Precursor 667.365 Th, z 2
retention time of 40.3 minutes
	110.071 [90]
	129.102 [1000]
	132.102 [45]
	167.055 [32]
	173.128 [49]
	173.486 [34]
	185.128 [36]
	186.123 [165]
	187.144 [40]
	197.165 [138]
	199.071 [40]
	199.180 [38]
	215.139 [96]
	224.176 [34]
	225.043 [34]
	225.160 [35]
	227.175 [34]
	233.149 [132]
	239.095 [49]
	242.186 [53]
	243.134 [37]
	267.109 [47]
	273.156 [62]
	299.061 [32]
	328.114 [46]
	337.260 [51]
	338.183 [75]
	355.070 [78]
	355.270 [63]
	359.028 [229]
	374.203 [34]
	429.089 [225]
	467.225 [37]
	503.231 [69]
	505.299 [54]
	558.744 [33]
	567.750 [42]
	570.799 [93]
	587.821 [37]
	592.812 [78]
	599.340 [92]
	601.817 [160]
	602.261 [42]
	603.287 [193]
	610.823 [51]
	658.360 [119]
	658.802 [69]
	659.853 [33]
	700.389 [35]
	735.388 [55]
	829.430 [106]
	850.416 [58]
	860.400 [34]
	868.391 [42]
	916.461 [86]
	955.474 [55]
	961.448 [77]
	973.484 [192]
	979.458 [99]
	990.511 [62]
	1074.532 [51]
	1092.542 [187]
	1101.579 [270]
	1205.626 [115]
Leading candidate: KLLEDTESGKTL
Confidence: very high
Formula: C57H100N14O22 | Monoisotopic mass: 1332.7137 Da | Matched intensity: 47% | Bond coverage: 11 of 11 | From protein: Calcineurin-binding protein cabin-1 (CABIN1, Q9Y6J0) | Protein positions: 1848-1859 | Observed mass: 1332.715 Da
Matched peaks:
  132.10 y1
  186.12 int. GK
  199.18 int. LL-CO
  215.14 y2-H2O
  224.18 b2-H2O
  225.16 b2-NH3
  227.18 int. LL
  233.15 y2
  242.19 b2
  243.13 int. LE
  273.16 int. SGK
  337.26 b3-H2O
  355.27 b3
  374.20 int. SGKT
  505.30 y5
  592.81 b11-H2O 2+
  599.34 b5
  601.82 b11 2+
  658.36 parent-H2O 2+
  700.39 b6
  735.39 y7
  829.43 b7
  850.42 y8
  916.46 b8
  955.47 b9-H2O
  961.45 y9-H2O
  973.48 b9
  979.46 y9
  1074.53 y10-H2O
  1092.54 y10
  1101.58 b10
  1205.63 y11

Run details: Sample species: Homo sapiens. Sample conditions: run type: fraction series; strain: SK-N-MC expressing HLA-A*02:01; material: cells; health: Ewing sarcoma; treatment: interferon gamma; dose: 100 IU/mL; time: 24 h; extract: HLA class I peptides (bb7.2 immunoprecipitation); fraction: 5. Proteolytic digestion was not part of the sample preparation. The measurements used Orbitrap Fusion as the mass spectrometer and HCD for fragmentation.